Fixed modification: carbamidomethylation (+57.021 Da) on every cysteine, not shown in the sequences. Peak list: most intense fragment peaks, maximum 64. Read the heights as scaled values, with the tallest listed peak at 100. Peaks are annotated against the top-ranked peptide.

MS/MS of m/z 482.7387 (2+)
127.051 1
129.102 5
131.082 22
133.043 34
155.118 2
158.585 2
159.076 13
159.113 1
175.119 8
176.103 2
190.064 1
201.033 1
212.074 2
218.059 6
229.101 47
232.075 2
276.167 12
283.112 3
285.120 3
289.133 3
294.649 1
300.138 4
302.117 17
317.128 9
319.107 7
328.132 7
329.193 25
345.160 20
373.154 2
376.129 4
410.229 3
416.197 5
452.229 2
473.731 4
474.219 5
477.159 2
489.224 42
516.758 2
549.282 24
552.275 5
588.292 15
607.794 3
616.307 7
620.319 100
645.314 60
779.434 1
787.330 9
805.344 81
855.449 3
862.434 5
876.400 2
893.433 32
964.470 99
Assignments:
mz,ion
175.119,y1 +R
549.282,y4 +DMK
620.319,y5 +A
893.433,y7 +LC
345.160,b3 +ALC
416.197,b4 +A
876.400,y7-NH3
473.731,p-H2O++
964.470,p
133.043,imm C(cam)
Leading candidate: ALCADMKR (90%)
PTMs: only the fixed ones
Calculated mass: 963.4630 Da
Precursor error: -0.2 ppm
Bonds covered: 4 of 7
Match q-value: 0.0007
Protein: Arf-GAP with GTPase, ANK repeat and PH domain-containing protein 2 (AGAP2, Q99490)
Position in protein: 534-541
Protein's organism: Homo sapiens
Neutral mass: 963.463 Da
Order not shown by the fragments: L2-C3, D5-K7

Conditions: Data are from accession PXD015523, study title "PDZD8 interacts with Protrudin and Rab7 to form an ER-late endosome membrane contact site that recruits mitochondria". The sample was obtained from Homo sapiens. Recorded for this sample: strain: HCT116; material: cells; treatment: DSP crosslinking; extract: immunoprecipitation, on-bead tryptic digest. Digestion of the proteins employed trypsin. Spectra were acquired on Q Exactive Plus. Note that fragments of known charge are reported as if singly charged.